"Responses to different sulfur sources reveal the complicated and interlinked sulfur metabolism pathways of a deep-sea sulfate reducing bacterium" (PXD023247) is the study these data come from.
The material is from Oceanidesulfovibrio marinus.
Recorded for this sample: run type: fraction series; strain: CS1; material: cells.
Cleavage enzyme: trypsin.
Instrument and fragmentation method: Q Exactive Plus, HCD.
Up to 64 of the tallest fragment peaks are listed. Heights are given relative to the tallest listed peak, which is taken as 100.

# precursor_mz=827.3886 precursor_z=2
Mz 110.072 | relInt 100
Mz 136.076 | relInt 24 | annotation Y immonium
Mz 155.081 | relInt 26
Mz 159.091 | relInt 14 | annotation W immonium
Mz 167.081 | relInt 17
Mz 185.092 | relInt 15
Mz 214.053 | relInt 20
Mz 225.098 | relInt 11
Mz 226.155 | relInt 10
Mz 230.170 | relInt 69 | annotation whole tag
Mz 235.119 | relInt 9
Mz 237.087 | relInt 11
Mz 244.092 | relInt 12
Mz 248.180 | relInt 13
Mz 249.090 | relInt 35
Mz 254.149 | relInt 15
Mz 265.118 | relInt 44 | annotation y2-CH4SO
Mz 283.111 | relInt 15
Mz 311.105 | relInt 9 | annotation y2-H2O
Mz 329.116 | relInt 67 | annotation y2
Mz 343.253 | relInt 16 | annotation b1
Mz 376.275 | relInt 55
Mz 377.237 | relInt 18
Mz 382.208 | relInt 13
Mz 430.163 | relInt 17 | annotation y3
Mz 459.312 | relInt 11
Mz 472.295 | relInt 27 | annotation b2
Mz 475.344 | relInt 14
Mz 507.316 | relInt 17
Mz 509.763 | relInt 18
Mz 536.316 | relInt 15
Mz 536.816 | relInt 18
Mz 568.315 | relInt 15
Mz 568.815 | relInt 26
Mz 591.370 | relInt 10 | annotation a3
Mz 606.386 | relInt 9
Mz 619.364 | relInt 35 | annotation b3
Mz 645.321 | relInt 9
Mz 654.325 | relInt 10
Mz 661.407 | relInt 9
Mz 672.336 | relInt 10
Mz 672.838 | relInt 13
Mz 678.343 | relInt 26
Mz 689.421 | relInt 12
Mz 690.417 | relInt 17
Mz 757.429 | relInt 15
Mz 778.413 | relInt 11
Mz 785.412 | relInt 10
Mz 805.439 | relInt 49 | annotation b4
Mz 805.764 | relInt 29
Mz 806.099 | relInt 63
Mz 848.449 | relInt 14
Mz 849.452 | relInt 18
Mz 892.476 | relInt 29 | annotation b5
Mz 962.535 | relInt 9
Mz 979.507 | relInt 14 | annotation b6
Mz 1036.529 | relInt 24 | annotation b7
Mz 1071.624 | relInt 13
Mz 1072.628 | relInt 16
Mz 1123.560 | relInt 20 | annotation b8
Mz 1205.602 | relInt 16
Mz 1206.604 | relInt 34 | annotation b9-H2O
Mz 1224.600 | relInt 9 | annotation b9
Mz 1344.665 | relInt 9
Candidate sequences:
- [TMT6plex]-LEFWSSGSTTM[Oxidation]Y (99%)
Elemental formula: C72[13C]4H109N14[15N]O24S
Theoretical neutral mass: 1652.7595 Da
Precursor error: +1.9 ppm
Intensity explained: 37%
Backbone bonds with an ion: 10 of 11
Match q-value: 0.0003
From protein: Dissimilatory sulfite reductase-asociated protein DsvD (DQK91_03405, A0A6P1ZJF5)
Taxon: Oceanidesulfovibrio marinus
Neutral mass: 1652.763 Da
Cleavage: one end was not made by the enzyme